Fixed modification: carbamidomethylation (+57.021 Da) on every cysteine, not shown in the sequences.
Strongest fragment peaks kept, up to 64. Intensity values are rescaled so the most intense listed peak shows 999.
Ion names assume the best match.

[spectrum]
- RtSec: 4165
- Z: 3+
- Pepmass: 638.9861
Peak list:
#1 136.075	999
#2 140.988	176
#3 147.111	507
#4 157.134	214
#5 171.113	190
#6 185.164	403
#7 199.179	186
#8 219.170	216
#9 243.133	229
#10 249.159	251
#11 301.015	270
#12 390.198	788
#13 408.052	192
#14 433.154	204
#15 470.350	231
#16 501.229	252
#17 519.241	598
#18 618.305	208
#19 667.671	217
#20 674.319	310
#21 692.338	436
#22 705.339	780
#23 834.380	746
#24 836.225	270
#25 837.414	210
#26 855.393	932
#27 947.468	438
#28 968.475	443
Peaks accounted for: {"147.111": "y1 +K", "390.198": "y4 +GGE", "519.241": "y5 +E", "618.305": "y6 +V", "705.339": "y7 +S", "834.380": "y8 +E", "947.468": "y9 +L", "692.338": "b7", "855.393": "b8 +Y", "968.475": "b9 +L", "501.229": "y5-H2O", "674.319": "b7-H2O", "243.133": "int. LE", "136.075": "Imm-Y"}
ID: IDHGPTAYLLESVEGGEK
Est. probability: 0.99
Other possibilities: n/a
Calculated mass: 1913.9371 Da; Error: -0.3 ppm; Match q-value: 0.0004; Residues whose order the peaks leave open: I1-A7, G15-E17

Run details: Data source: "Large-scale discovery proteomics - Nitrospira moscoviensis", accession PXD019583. The specimen is from Nitrospira moscoviensis. Recorded for this sample: run type: fraction series; strain: M-1; genome: NZ_CP011801.1; material: cells; medium: NOB mineral salts medium with nitrite; setting: membrane bioreactor, steady state; extract: soluble protein fraction, high pH reversed-phase fractionated; fraction: high pH fraction 3. Protease: trypsin. Instrument for these spectra: Q Exactive.